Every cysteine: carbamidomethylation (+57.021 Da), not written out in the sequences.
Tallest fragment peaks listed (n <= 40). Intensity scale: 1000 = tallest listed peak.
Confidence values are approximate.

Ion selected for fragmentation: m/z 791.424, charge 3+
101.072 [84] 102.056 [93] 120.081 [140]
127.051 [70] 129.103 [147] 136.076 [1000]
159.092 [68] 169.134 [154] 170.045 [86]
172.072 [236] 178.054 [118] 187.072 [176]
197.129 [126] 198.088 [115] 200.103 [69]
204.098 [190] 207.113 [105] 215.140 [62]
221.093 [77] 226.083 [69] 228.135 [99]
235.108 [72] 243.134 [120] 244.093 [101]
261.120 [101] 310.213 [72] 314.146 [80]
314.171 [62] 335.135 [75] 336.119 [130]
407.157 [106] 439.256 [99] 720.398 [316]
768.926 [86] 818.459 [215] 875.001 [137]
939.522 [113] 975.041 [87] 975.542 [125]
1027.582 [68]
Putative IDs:
1) KKGTLEEQIVQANPVLEAYGNA	90%
PTMs: none
Monoisotopic mass: 2371.2383 Da
Intensity explained: 85%
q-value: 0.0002
Precursor neutral mass: 2371.250 Da
Order taken from the database: G3-I9, V10-N13, N21-A22
Annotated peaks:
m/z 204.098: y(2) +NA
m/z 261.120: y(3) +G
m/z 129.103: b(2)^2 +KK
m/z 1027.582: b(9)
m/z 720.398: b(13)^2
m/z 768.926: b(14)^2 +P
m/z 818.459: b(15)^2 +V
m/z 875.001: b(16)^2 +L
m/z 939.522: b(17)^2 +E
m/z 975.041: b(18)^2 +A
m/z 187.072: y(2)-NH3
m/z 244.093: y(3)-NH3
m/z 407.157: y(4)-NH3
m/z 169.134: int. PV-CO
m/z 172.072: int. GN
m/z 197.129: int. PV
m/z 200.103: int. QA
m/z 207.113: int. AY-CO
m/z 215.140: int. TL
m/z 221.093: int. YG
m/z 228.135: int. VQ
m/z 235.108: int. AY
m/z 243.134: int. LE
m/z 310.213: int. PVL
m/z 314.146: int. QAN
m/z 314.171: int. LEA
m/z 335.135: int. YGN
m/z 439.256: int. PVLE
m/z 101.072: imm Q
m/z 102.056: imm E
m/z 136.076: imm Y
m/z 975.542: b(18)^2 13C

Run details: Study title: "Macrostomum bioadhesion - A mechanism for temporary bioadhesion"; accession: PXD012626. Derived from Macrostomum lignano. Sample details: strain: DV1; material: tail tissue; extract: deglycosylated. The proteins underwent Lys-N digestion. These are HCD spectra acquired on Q Exactive.